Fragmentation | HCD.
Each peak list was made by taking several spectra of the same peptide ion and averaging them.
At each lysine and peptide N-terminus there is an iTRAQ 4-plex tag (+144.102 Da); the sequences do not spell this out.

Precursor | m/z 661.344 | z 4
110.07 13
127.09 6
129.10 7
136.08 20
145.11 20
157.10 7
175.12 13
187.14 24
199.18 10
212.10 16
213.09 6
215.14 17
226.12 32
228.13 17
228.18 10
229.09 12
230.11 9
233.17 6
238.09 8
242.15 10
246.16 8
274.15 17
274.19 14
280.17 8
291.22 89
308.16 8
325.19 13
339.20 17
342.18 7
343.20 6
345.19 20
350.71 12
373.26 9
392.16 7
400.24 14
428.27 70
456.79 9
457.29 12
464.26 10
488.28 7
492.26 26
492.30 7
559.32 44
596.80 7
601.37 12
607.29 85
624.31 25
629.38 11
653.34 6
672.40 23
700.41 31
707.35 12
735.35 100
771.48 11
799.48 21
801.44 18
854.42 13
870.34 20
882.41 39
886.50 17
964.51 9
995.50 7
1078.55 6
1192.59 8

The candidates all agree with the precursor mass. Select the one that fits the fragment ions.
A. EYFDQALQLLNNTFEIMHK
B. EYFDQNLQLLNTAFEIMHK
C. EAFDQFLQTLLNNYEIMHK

EAFDQFLQTLLNNYEIMHK, option C. Matched fragment ions of the b and y series: 8 for A, 7 for B and 17 for C.

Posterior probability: 99%
Interpreted peaks:
291.22 → y1
428.27 → y2
559.32 → y3
672.40 → y4
801.44 → y5
964.51 → y6
1078.55 → y7
1192.59 → y8
596.80 → y8(2+)
653.34 → y9(2+)
274.15 → b1
345.19 → b2
492.26 → b3
607.29 → b4
735.35 → b5
882.41 → b6
995.50 → b7
274.19 → y1-17
246.16 → a1
464.26 → a3
707.35 → a5
854.42 → a6
187.14 → int TL-28
212.10 → int QT-18
215.14 → int TL
228.13 → int LN
229.09 → int NN
230.11 → int QT
242.15 → int LQ
325.19 → int LQT-18
342.18 → int LNN
343.20 → int LQT
392.16 → int NNY
110.07 → imm(H)
136.08 → imm(Y)
145.11 → cleaved tag